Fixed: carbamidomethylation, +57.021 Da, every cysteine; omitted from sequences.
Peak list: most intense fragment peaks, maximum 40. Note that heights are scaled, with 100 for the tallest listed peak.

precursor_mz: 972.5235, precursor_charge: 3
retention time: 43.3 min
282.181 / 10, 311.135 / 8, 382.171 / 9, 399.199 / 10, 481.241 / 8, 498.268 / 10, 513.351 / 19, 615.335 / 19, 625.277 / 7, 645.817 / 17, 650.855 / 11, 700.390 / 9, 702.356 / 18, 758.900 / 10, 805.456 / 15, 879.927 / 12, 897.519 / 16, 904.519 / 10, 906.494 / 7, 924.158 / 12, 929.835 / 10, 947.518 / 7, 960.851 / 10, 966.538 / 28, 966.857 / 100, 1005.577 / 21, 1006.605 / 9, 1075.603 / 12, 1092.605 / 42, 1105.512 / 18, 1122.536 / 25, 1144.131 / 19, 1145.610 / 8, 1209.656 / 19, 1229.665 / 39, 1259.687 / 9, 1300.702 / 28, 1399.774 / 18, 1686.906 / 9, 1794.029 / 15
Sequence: QAQAVMHEQVPALIVAHSTVYEPIRK
Assignment confidence: firm
PTMs: none; Calculated mass: 2914.5487 Da; Precursor error: -0.0 ppm; Share of listed intensity explained: 84%; Bonds covered: 16 of 25; Protein: ABC transporter substrate-binding protein (GPY51_08030, A0A6L9JHH2); Taxon: Photorhabdus laumondii; Residues whose order the peaks leave open: A2-A4, E8-V10, P11-A12, Y21-E22, P23-K26
Assignments:
- 966.857: parent-17^3+
- 1092.605: y9
- 1229.665: y10
- 1300.702: y11
- 1122.536: b10
- 1005.577: y8
- 615.335: y10^2+
- 513.351: y4
- 1209.656: y21^2+
- 1144.131: y20^2+
- 702.356: b13^2+
- 1399.774: y12
- 1105.512: b10-17
- 645.817: b12^2+
- 897.519: y16^2+
- 805.456: y6
- 1794.029: y16
- 1075.603: y19^2+
- 650.855: y11^2+
- 282.181: PAL internal
- 399.199: b4
- 758.900: b14^2+
- 498.268: b5
- 929.835: y25^3+
- 904.519: y7
- 382.171: b4-17
- 1686.906: b16
- 700.390: y12^2+
- 481.241: b5-17
- 311.135: b3-17

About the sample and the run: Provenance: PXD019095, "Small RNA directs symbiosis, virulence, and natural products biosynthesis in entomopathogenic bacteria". The specimen is from Photorhabdus laumondii. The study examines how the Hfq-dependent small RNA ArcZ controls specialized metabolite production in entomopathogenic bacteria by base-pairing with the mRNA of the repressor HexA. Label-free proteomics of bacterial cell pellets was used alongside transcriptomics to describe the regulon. Digestion was done with trypsin. Instrument = Q Exactive.